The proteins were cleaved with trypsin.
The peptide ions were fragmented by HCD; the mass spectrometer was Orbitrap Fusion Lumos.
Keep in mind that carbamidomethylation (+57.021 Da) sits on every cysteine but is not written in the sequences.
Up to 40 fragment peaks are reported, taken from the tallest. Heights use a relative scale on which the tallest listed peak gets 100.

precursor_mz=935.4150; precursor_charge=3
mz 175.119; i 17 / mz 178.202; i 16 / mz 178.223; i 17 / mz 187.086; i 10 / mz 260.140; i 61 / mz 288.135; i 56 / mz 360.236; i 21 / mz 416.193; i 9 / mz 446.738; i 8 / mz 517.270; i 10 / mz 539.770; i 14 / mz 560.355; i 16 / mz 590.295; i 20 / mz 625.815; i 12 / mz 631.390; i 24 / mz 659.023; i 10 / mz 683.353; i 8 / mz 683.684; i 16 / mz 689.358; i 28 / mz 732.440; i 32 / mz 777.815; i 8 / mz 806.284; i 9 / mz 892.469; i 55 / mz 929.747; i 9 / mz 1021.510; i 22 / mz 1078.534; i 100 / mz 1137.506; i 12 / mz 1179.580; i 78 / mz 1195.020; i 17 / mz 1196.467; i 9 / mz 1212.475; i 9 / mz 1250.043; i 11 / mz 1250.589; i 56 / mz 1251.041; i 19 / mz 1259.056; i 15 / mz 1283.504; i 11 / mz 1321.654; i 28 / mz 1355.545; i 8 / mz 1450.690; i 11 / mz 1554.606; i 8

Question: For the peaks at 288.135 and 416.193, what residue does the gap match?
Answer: The gap comes to 128.058. The residue that fits is glutamine (Q), residue mass 128.059.

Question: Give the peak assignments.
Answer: 175.12 [y1]; 260.14 [a2]; 288.14 [b2]; 360.24 [y3]; 416.19 [b3]; 446.74 [y8(2+)]; 539.77 [y10(2+)]; 560.36 [y5]; 590.30 [y11(2+)]; 625.82 [y12(2+)]; 631.39 [y6]; 732.44 [y7]; 777.82 [b13(2+)]; 806.28 [b6]; 892.47 [y8]; 929.75 [precursor-17(3+)]; 1021.51 [y9]; 1078.53 [y10]; 1137.51 [y21(2+)]; 1179.58 [y11]; 1195.02 [y22(2+)]; 1212.48 [b9]; 1250.04 [y23-18(2+)]; 1259.06 [y23(2+)]; 1283.50 [b10]; 1321.65 [y13]; 1450.69 [y14]; 1554.61 [b13]

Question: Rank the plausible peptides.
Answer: TWQDCDYKDAAEAATGECTATVGKR (prob. 99%)

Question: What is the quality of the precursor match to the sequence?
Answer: The theoretical value, m/z 935.4132, yields a relative error of +1.9 ppm.